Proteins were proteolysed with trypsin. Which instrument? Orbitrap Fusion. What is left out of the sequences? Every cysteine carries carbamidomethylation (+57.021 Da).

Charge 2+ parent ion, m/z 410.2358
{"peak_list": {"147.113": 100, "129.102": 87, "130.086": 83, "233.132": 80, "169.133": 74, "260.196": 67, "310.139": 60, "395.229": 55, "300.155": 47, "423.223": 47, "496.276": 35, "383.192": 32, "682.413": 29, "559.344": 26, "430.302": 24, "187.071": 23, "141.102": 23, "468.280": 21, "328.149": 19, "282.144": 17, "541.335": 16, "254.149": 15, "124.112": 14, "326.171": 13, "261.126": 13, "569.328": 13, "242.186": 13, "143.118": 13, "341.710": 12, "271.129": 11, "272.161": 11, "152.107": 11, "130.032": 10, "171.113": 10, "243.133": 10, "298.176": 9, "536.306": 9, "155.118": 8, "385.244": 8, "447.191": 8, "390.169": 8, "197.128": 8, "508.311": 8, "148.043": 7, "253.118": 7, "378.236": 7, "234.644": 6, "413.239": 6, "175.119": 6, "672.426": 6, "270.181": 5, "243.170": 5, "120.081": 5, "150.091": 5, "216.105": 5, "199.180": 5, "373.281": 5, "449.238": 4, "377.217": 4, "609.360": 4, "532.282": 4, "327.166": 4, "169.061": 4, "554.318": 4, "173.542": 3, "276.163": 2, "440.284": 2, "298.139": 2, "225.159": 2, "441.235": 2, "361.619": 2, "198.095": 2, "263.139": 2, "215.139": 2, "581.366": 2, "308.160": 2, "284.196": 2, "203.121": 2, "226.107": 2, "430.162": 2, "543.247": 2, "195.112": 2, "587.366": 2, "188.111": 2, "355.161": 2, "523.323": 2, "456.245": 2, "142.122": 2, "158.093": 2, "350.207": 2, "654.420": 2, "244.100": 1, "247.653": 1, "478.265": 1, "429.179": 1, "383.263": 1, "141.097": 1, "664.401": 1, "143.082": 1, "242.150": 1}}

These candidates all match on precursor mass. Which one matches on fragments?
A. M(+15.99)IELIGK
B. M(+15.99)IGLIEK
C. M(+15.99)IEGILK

C - M(+15.99)IEGILK. b and y ions matched to peaks: 6 for A, 4 for B and 9 for C.

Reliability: 0.99
Assignments: 147.113 is y1+, 129.102 is y1-H2O+, 130.086 is y1-NH3+, 233.132 is a2+, 260.196 is y2+, 300.155 is int. IEG, 496.276 is b5-CH4SO+, 383.192 is b4-CH4SO+, 559.344 is y5+, 430.302 is y4+, 282.144 is int. IEG-H2O, 541.335 is y5-H2O+, 326.171 is b3-CH4SO+, 261.126 is b2+, 242.186 is y2-H2O+, 447.191 is b4+, 390.169 is b3+, 197.128 is b2-CH4SO+, 378.236 is parent-CH4SO++, 413.239 is int. IEGI, 672.426 is y6+, 243.170 is y2-NH3+, 373.281 is y3+, 609.360 is b6-CH4SO+, 284.196 is int. GIL, 654.420 is y6-H2O+, 429.179 is b4-H2O+